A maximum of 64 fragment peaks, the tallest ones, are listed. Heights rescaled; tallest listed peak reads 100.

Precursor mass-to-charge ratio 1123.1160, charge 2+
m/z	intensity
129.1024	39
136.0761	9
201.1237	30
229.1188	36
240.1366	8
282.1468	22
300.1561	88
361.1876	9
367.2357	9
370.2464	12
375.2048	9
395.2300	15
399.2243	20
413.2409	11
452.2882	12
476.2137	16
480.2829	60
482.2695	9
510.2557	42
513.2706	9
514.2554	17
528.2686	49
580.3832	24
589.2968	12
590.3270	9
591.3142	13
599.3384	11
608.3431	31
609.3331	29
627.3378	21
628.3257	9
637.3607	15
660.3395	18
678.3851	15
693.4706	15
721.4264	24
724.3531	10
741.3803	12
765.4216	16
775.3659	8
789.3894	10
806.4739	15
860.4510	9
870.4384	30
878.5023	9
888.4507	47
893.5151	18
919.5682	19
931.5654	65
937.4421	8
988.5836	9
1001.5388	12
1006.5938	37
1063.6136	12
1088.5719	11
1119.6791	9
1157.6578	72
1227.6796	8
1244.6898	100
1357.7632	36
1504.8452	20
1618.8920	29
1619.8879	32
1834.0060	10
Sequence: EVALDVNFISPEPLLQKLGY
Reliability: 99%
Formula: C105H165N23O31
Mass error: +5.9 ppm
Bond coverage: 13 of 19
Protein's organism: Methanococcus maripaludis
Peak identities: 480.2829 y4, 608.3431 y5, 721.4264 y6, 931.5654 y8, 1157.6578 y10, 1244.6898 y11, 1504.8452 y13, 1618.8920 y14, 229.1188 b2, 300.1561 b3, 413.2409 b4, 528.2686 b5, 627.3378 b6, 741.3803 b7, 888.4507 b8, 1001.5388 b9, 1088.5719 b10, 591.3142 y5-NH3, 282.1468 b3-H2O, 395.2300 b4-H2O, 510.2557 b5-H2O, 724.3531 b7-NH3, 870.4384 b8-H2O, 1619.8879 b15-H2O, 201.1237 a2, 599.3384 a6, 860.4510 a8, 361.1876 internal VNF, 370.2464 internal LQK, 375.2048 internal NFI, 399.2243 internal VALD, 452.2882 internal PLLQ, 476.2137 internal DVNF, 580.3832 internal PLLQK, 678.3851 internal PEPLLQ, 693.4706 internal PLLQKL, 136.0761 immonium Y

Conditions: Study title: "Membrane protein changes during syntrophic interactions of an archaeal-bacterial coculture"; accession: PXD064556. Species in the dataset: Nitratidesulfovibrio vulgaris str. Hildenborough and Methanococcus maripaludis S2. Digestion was done with trypsin. The instrument in this experiment was Orbitrap Exploris 480; ions were fragmented by HCD.